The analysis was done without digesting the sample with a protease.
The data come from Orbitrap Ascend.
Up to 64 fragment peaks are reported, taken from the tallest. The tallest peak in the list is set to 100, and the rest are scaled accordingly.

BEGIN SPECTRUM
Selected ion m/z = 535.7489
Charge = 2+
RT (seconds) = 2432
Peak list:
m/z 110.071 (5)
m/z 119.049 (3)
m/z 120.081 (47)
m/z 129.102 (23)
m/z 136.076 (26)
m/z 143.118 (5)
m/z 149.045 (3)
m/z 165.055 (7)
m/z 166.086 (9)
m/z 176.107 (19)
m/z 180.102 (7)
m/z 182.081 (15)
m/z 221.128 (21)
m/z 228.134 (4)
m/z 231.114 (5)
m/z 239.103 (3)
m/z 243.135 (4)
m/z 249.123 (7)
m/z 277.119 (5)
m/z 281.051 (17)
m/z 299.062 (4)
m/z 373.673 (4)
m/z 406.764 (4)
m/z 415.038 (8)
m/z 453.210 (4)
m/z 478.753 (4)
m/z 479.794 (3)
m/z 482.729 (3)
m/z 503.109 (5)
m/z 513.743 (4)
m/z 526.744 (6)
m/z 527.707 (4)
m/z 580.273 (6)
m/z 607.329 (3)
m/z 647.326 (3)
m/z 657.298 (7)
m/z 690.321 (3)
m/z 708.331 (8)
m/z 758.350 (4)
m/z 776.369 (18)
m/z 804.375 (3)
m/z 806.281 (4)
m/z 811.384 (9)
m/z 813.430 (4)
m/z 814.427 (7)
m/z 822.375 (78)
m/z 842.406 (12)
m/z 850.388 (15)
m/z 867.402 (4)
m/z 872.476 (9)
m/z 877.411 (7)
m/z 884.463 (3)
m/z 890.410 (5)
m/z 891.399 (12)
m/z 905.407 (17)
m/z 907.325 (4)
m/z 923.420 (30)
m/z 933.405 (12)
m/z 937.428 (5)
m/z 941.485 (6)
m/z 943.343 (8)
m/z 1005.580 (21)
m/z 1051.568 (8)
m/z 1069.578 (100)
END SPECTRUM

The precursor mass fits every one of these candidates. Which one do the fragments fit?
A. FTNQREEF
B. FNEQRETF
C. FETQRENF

(A)
Match counts for b and y ions: 10 for A, 5 for B and 5 for C.

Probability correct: 99%
Matched peaks:
y6: 822.38
imm. F: 120.08
y7: 923.42
a2: 221.13
b6: 776.37
b7: 905.41
y1: 166.09
y5: 708.33
b2: 249.12
a7: 877.41
precursor-H2O^2: 526.74
y4: 580.27
y2-H2O: 277.12
b2-H2O: 231.11
b7^2: 453.21
b5: 647.33
y5-H2O: 690.32